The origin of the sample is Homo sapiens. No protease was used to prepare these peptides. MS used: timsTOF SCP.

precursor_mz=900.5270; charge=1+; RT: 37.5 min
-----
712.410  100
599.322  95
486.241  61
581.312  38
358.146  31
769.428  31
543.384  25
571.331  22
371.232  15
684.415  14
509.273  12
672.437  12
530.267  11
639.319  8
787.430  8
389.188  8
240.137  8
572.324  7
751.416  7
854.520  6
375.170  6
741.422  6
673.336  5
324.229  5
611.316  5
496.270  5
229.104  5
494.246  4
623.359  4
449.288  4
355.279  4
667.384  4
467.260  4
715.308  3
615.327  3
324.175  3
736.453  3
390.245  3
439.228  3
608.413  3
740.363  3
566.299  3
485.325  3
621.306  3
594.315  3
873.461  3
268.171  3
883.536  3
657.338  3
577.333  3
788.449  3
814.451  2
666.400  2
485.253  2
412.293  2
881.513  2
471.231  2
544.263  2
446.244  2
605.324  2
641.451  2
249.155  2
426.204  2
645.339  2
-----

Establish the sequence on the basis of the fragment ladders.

The precursor at m/z 900.5270, charge 1+, has a neutral mass of 899.520 Da.

Starting from a proton (1.007), the b series reads from the N-terminus:
b2 229.104: +228.097 = a gap that may be D + L/I, or E + V, or M + P, or N + N (this step gives no order)
b3 358.146: +129.042 = E
b4 486.241: +128.095 = K
b5 599.322: +113.081 = L/I
b6 712.410: +113.088 = L/I
b7 769.428: +57.018 = G
Interval from the last b ion to the full peptide (MH+ less H2O): 113.09 = L/I

The steps fix [228.097]EKLLGL, where a mass stands for residues that they leave open. L = Leu or Ile.

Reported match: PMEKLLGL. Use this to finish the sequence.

The gap of 228.097 is PM, calculated 228.093.
Total: 899.515 Da calculated, 899.520 Da from the precursor.

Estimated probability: 99%
Identified fragments: 229.104 b2, 358.146 b3, 371.232 internal-EKL, 389.188 internal-MEK, 412.293 internal-KLLG, 486.241 b4, 543.384 y5, 571.331 a5, 581.312 b5-H2O, 599.322 b5, 672.437 y6, 684.415 a6, 712.410 b6, 751.416 b7-H2O, 769.428 b7